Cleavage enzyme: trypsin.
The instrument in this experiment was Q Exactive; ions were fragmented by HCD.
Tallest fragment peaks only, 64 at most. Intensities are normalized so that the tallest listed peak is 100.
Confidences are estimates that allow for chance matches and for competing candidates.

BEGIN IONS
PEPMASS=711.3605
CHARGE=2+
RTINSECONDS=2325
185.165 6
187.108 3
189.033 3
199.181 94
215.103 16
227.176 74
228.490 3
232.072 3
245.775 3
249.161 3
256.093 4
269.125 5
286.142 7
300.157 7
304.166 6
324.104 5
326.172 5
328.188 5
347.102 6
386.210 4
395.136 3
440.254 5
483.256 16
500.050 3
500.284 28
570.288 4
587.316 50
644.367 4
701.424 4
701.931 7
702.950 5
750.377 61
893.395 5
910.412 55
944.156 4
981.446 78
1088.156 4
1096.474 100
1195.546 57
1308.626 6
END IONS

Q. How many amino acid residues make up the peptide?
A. Residue count: 12.

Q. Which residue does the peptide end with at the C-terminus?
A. That is arginine (R).

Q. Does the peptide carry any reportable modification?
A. Yes, list carbamidomethylation on C6.

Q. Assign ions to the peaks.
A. 187.108 -> int VD-CO; 199.181 -> a2; 215.103 -> int VD; 227.176 -> b2; 286.142 -> int VDA; 304.166 -> y2; 324.104 -> int C(+57.02)Y; 326.172 -> int PVE; 328.188 -> int LVD; 347.102 -> int DAC(+57.02); 395.136 -> int AC(+57.02)Y; 483.256 -> y4-NH3; 500.284 -> y4; 570.288 -> y5-NH3; 587.316 -> y5; 750.377 -> y6; 910.412 -> y7; 981.446 -> y8; 1096.474 -> y9; 1195.546 -> y10; 1308.626 -> y11

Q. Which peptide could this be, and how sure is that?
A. LLVDAC(+57.02)YSPVER, probability 99%

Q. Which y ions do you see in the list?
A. y2, y4, y5, y6, y7, y8, y9, y10 and y11.